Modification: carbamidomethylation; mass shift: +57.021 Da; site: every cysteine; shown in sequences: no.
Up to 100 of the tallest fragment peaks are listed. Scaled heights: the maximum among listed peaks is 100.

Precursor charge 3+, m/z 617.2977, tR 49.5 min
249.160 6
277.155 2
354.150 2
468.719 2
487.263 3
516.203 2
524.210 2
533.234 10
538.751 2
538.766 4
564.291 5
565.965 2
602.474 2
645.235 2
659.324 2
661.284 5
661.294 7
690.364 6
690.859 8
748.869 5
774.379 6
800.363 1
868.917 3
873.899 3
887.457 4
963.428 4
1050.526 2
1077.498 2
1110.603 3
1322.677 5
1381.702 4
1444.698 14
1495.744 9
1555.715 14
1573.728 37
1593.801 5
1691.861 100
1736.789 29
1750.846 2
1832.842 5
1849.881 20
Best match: LYEGEHAYILQNEDR
Probability correct: 99%
Mods: none | Chemical formula: C81H120N22O28 | Calculated monoisotopic mass: 1848.8642 Da | Error: +3.8 ppm | Backbone bonds with an ion: 8 of 14 | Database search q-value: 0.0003 | Precursor neutral mass: 1848.871 Da | Residues the ladder does not order: G4-A7, N12-R15
Peaks accounted for: a2 249.160, b2 277.155, y4-NH3 516.203, y4 533.234, b9 2+ 538.751, b11 2+ 659.324, y5 661.294, y6 774.379, b7 800.363, y7 887.457, b8 963.428, y8 1050.526, y12 1444.698, y13-H2O 1555.715, y13 1573.728, y14 1736.789, precursor 1849.881

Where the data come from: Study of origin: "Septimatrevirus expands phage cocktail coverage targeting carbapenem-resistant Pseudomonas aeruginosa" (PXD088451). The sample was digested using trypsin. The instrument in this experiment was timsTOF HT.